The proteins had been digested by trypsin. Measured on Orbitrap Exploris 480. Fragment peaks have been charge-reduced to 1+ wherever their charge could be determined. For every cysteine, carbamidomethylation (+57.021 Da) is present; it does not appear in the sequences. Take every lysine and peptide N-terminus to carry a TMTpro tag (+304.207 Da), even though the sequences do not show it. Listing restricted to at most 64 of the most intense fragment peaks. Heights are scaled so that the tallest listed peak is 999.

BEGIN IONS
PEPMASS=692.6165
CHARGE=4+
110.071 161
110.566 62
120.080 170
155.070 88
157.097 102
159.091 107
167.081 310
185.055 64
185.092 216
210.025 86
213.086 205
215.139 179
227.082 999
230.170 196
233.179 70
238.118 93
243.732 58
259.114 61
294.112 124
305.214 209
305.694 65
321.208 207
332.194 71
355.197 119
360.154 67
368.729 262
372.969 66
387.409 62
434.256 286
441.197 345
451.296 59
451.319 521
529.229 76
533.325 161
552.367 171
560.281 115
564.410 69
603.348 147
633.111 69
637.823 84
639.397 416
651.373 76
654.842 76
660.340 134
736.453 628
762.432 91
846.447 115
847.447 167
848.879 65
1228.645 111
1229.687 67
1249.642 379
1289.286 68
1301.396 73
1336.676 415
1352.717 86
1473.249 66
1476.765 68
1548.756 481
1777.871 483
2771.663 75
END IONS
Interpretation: RGDDWTTLSPDLDPSAPSTK 0.90
PTMs: only the fixed ones; Formula: C108[13C]14H193N27[15N]4O41; Theoretical neutral mass: 2766.4321 Da; Error: +1.7 ppm; Intensity explained: 37%; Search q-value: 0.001; Residues whose order the peaks leave open: R1-L8, P10-D11, L12-A16
Matched peaks: {"y1": 451.319, "y2": 552.367, "y3": 639.397, "y4": 736.453, "y4 2+": 368.729, "b8": 1249.642, "b9": 1336.676, "b11": 1548.756, "int(PDLD)": 441.197, "immonium W": 159.091, "intact tag": 305.214}